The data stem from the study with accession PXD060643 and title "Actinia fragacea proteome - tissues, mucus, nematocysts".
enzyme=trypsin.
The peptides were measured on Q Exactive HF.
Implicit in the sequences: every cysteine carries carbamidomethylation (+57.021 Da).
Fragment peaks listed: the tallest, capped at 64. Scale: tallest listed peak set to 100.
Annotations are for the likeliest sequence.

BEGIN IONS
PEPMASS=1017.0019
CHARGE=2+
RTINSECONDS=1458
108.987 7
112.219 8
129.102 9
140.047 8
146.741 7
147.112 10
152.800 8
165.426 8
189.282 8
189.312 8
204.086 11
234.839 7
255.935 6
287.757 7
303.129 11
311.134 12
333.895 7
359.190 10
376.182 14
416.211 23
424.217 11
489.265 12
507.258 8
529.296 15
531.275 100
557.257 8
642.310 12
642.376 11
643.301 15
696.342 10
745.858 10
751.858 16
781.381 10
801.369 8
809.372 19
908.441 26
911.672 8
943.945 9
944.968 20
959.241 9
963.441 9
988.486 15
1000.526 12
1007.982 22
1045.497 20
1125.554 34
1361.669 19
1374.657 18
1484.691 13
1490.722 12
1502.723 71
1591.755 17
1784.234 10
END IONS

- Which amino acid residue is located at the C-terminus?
  K = lysine.

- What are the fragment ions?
  129.102 y1-H2O, 147.112 y1, 311.134 b4-H2O, 416.211 y4-H2O, 424.217 b5-H2O, 531.275 y5, 642.310 y6-NH3, 745.858 y13 2+, 751.858 b14 2+, 781.381 a8, 809.372 b8, 908.441 b9, 943.945 b18 2+, 944.968 y17 2+, 988.486 y9, 1007.982 p-H2O 2+, 1045.497 b10, 1125.554 y10, 1361.669 y12, 1374.657 b13, 1484.691 b14-H2O, 1490.722 y13, 1502.723 b14, 1591.755 y14

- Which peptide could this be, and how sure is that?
  - SGPSITEHVHSELQPSAEK, probability 99%

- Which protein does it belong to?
  Very long-chain specific acyl-CoA dehydrogenase, mitochondrial (LOC116295518, A0A6P8HV19, Actinia tenebrosa), residues 498 to 516.

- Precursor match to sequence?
  m/z calculated: 1017.0004. Resulting error: +1.5 ppm.

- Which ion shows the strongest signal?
  The signal at m/z 531.275 is annotated y5: the last 5 residues (PSAEK), charge 1+.